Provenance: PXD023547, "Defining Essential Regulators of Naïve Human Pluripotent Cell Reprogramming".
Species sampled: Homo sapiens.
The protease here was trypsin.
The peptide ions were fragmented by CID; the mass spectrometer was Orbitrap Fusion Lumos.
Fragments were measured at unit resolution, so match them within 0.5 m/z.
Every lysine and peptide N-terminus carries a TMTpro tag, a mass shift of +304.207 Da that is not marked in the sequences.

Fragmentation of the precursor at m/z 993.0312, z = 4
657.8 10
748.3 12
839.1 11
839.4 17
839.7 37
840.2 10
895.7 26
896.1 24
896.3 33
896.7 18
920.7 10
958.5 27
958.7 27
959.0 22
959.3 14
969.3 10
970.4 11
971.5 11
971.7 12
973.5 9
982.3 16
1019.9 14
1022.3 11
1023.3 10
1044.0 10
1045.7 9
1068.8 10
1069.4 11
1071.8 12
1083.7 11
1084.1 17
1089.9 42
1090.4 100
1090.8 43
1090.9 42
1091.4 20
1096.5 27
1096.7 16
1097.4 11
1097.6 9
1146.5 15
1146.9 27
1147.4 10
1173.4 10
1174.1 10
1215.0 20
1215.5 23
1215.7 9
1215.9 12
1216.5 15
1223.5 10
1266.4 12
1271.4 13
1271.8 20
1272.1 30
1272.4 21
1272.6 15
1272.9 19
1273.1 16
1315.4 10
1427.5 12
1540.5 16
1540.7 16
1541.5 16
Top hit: EQQNAFYEILHLPNLTEEQRN[Deamidated]GFIQSLK
Est. probability: 0.55
Close rivals: EQQNAFYEILHLPNLTEEQRNGFIQ[Deamidated]SLK 0.05; EQQNAFYEILHLPN[Deamidated]LTEEQRNGFIQSLK 0.05
The fragments leave the site open.
Neutral mass: 3968.096 Da
Labelled peaks (first sequence):
mz,ion
839.7,b11(2+)
896.3,b12(2+)
1090.4,y16(2+)
1096.7,y7
1146.9,y17(2+)
1215.5,y18(2+)
1272.1,y19(2+)
1540.7,b10
1541.5,b10 13C